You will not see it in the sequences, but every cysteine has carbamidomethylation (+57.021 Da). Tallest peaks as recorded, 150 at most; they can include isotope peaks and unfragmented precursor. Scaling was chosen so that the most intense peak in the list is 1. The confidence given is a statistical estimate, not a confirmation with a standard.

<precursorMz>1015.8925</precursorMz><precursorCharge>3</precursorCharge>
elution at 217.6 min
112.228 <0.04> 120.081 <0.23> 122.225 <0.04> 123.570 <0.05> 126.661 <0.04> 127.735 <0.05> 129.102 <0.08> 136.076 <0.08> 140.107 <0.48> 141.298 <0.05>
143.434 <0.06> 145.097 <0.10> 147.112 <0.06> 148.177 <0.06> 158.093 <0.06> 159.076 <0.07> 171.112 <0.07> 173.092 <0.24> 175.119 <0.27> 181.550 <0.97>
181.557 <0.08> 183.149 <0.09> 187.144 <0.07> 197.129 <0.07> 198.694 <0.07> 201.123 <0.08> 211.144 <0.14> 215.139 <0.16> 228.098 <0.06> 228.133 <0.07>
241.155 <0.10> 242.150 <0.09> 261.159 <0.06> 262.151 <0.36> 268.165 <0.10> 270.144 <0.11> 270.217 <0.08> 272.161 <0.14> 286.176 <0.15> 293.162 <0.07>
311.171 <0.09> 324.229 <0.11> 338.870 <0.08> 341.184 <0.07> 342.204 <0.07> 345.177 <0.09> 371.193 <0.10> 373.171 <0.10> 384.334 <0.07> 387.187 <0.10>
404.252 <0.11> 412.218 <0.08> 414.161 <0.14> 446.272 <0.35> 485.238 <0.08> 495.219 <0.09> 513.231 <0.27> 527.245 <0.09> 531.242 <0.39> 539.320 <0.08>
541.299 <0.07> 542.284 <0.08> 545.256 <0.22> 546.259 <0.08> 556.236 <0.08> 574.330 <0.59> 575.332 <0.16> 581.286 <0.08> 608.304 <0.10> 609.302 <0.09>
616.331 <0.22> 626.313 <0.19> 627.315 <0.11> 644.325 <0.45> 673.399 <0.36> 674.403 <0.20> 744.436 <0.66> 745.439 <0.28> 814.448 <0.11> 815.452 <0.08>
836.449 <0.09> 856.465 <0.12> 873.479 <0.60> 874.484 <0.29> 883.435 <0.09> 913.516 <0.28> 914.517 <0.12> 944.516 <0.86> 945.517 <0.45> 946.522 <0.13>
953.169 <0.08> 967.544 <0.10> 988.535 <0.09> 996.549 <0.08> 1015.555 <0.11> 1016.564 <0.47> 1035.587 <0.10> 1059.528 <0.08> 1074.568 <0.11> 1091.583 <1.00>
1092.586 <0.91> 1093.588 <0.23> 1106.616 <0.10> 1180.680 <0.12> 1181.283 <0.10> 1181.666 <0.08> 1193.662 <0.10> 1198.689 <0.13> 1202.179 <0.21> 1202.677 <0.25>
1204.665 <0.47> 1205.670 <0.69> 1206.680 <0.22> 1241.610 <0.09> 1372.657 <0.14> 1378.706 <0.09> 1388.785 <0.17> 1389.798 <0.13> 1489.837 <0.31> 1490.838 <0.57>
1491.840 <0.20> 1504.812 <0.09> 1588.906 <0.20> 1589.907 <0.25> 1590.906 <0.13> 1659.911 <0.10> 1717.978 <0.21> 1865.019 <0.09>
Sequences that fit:
#1 TAVDSGIPLLTNFQVTK[+56.0262]LFAEAVQK[+56.0262]SR - 90%
Modified residues: propionylation on K17 and propionylation on K25
Calculated monoisotopic mass: 3044.6546 Da
Precursor error: +0.3 ppm
Bond coverage: 19 of 26
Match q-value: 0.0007
From protein: Carbamoyl-phosphate synthase [ammonia], mitochondrial (CPS1, P31327)
Organism: Homo sapiens
Precursor neutral mass: 3044.656 Da
Labelled peaks: 120.08 [imm F], 145.10 [a2], 158.09 [y1-NH3], 171.11 [AV internal], 173.09 [b2], 175.12 [y1], 183.15 [IP-CO internal], 187.14 [LT-CO internal], 197.13 [LT-H2O internal], 201.12 [VT internal], 211.14 [IP internal], 215.14 [LT internal], 228.13 [QV internal], 261.16 [LF internal], 262.15 [y2], 268.17 [GIP internal], 272.16 [b3], 286.18 [TK[+56.0262] internal], 324.23 [IPL internal], 371.19 [AEAV internal], 373.17 [AVDS internal], 387.19 [b4], 446.27 [y3], 513.23 [b6-H2O], 531.24 [b6], 539.32 [PLLTN internal], 574.33 [y4], 575.33 [y4 M+1], 616.33 [a7], 626.31 [b7-H2O], 627.32 [b7-H2O M+1], 644.33 [b7], 673.40 [y5], 674.40 [y5 M+1], 744.44 [y6], 745.44 [y6 M+1], 836.45 [b9-H2O], 873.48 [y7], 874.48 [y7 M+1], 944.52 [y8], 945.52 [y8 M+1], 946.52 [y8 M+2], 967.54 [b10], 1091.58 [y9], 1092.59 [y9 M+1], 1093.59 [y9 M+2], 1204.67 [y10], 1205.67 [y10 M+1], 1206.68 [y10 M+2], 1388.79 [y11], 1389.80 [y11 M+1], 1489.84 [y12], 1588.91 [y13], 1589.91 [y13 M+1], 1590.91 [y13 M+2]

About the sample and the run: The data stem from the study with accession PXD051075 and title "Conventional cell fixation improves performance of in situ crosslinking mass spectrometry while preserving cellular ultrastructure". The study's record names Escherichia coli and Homo sapiens. Conditions of this sample: strain: A549; material: cells; treatment: no fixation; dose: 1 mM labeling reagent; time: 30 min labeling; medium: Ham's F-12K with 10% FBS. The protease used was trypsin. The measurements used Orbitrap Eclipse as the mass spectrometer and HCD for fragmentation.